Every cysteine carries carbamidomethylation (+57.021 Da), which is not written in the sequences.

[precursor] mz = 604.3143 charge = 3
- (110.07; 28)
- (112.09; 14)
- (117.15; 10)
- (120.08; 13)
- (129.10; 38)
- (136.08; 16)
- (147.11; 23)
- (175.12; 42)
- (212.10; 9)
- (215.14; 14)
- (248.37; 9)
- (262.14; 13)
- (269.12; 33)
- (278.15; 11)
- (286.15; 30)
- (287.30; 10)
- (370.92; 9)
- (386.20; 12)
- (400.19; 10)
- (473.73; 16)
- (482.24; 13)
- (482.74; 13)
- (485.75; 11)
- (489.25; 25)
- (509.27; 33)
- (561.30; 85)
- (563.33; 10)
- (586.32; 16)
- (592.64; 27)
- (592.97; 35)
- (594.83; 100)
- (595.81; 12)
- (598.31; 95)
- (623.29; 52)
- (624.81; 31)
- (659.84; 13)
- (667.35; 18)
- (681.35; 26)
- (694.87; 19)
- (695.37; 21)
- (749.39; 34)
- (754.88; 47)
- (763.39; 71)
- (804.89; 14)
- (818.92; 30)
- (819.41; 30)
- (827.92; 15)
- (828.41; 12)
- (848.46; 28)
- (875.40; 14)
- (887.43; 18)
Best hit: Q(deam)RHAEPSRVGELFQR [98%]
Elemental formula: C77H123N27O24
Monoisotopic mass: 1809.9234 Da
Precursor mass error: -1.3 ppm
Labelled peaks:
mz,ion
594.83,y10^2+
598.31,prec-H2O^3+
561.30,y14^3+
763.39,y13^2+
623.29,b5
754.88,b13^2+
175.12,y1
749.39,y6
269.12,b2-NH3
509.27,y13^3+
624.81,b11^2+
286.15,b2
818.92,b14^2+
848.46,y7
110.07,imm H
681.35,b12^2+
695.37,y12^2+ 13C
694.87,y12^2+
473.73,b8-NH3^2+
112.09,imm R-NH3
482.74,b8^2+ 13C
482.24,b8^2+
120.08,imm F
563.33,y4

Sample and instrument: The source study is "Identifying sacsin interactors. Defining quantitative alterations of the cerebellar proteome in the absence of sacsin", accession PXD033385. Species in the dataset: Homo sapiens and Mus musculus. Digestion was done with trypsin. The peptide ions were fragmented by HCD.